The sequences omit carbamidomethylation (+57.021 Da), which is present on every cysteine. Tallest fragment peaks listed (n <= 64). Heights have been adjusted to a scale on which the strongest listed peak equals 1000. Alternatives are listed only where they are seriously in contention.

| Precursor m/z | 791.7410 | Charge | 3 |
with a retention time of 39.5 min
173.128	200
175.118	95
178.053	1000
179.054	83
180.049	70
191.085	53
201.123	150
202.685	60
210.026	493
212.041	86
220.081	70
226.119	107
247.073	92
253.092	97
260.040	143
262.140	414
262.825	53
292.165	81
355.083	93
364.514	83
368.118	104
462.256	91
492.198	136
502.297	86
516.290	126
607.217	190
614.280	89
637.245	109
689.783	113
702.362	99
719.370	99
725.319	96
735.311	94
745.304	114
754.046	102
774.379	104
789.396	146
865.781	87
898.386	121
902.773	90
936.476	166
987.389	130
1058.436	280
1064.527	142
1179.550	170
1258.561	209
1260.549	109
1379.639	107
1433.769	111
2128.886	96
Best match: RLTGKHETASIDQFSWGVANR
How sure: 0.90
Not ruled out: none
Elemental formula: C103H161N33O32
Calculated monoisotopic mass: 2372.1985 Da
Mass error: +1.1 ppm
Explained intensity: 16%
Backbone bonds with an ion: 8 of 20
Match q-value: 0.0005
Observed mass: 2372.201 Da
Stretches of unproven order: R1-T8, A9-I11, G17-N20
Assigned peaks: y1 175.118; b8 2+ 462.256; y5 516.290; y6 702.362; b13 2+ 719.370; y7 789.396; y8 936.476; y9 1064.527; y10 1179.550

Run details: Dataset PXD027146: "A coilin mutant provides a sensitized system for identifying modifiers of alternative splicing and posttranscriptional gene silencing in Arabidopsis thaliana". Organism: Arabidopsis thaliana. Sample details: strain: Col-0; material: seedlings; time: 2 weeks old. Protease: trypsin. Precursors were fragmented using HCD; instrument: Q Exactive.